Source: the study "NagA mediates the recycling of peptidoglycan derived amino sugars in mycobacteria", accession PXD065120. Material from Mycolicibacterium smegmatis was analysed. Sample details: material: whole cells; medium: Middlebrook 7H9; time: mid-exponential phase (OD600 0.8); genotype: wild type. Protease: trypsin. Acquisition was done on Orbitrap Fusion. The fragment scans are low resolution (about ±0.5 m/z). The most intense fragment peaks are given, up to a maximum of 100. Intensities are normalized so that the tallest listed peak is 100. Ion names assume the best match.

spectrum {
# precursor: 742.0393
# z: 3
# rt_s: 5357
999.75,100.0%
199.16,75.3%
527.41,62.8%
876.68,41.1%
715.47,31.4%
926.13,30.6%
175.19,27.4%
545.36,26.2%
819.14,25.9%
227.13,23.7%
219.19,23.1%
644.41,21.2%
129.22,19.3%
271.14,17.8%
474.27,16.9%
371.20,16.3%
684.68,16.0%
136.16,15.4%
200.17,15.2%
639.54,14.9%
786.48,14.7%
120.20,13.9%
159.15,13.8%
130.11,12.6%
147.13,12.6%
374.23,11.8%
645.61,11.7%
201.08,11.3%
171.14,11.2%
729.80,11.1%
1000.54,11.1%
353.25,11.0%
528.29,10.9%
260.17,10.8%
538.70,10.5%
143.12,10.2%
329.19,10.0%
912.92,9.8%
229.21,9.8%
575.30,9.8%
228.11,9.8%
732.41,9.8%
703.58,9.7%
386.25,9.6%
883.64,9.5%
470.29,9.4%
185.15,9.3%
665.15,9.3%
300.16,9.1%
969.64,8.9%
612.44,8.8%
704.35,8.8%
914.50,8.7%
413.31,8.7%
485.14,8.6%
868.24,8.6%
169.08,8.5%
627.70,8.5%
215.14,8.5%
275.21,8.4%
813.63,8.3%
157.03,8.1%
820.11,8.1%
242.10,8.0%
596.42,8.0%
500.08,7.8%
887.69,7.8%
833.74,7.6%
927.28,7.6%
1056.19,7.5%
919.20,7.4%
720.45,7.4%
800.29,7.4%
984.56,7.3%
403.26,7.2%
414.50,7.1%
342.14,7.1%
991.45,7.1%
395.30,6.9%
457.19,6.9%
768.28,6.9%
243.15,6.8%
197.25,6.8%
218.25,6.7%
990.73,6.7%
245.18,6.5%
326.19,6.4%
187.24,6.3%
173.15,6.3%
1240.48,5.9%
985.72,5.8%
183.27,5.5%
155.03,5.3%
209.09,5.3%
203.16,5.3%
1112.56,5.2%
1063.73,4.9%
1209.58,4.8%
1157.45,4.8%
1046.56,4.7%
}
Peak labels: Imm-F 120.20; Imm-W 159.15; y1 175.19; a2 199.16; b2 227.13; b3 374.23; y6++ 395.30; y3-NH3 413.31; y4 527.41; y4 isotope 528.29; y10++ 639.54; y13++ 819.14; y14++ 876.68; y15++ 926.13; y16++ 999.75; y17++ 1056.19
Leading candidate: IIFVDTEESNWTFDPVRR [secure, 99%]
Modified residues: none | Theoretical neutral mass: 2223.0960 Da | Mass error: +0.0 ppm | Share of listed intensity explained: 37% | Source protein: Trehalose synthase/amylase TreS (treS, A0R6E0) | Position in protein: 170-187 | Organism: Mycolicibacterium smegmatis